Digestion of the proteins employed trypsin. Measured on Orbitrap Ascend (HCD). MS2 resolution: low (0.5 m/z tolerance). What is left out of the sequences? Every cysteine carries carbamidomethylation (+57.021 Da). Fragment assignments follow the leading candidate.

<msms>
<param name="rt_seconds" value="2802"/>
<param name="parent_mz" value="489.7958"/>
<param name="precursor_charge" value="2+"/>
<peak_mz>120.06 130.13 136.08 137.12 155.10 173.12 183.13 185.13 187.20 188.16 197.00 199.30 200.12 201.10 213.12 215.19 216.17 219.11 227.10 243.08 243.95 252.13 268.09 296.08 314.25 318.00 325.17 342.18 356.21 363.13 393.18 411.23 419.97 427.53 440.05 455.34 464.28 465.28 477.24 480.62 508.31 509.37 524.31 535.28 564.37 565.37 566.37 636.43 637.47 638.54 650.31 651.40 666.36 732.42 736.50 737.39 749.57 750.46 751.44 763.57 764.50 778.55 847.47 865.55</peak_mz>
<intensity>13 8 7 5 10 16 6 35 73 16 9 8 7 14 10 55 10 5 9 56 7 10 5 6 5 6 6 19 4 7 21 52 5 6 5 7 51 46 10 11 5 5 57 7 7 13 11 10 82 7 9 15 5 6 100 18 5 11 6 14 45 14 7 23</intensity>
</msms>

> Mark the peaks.
185.13	y1 +R[Label:13C(6)15N(4)]
411.23	y3 +PE
524.31	y4 +I
637.47	y5 +I
736.50	y6 +V
865.55	y7 +E
243.08	b2 +LE
342.18	b3 +V
455.34	b4 +I
296.08	y2-H2O
393.18	y3-H2O
847.47	y7-H2O
325.17	b3-NH3
215.19	a2
480.62	parent-H2O 2+
638.54	y5 iso1
737.39	y6 iso1

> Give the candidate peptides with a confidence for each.
LEVIIPER[Label:13C(6)15N(4)] (prob. 0.99)

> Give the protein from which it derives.
Ubiquitin-conjugating enzyme E2 T (UBE2T, Q9NPD8), residues 53 to 60.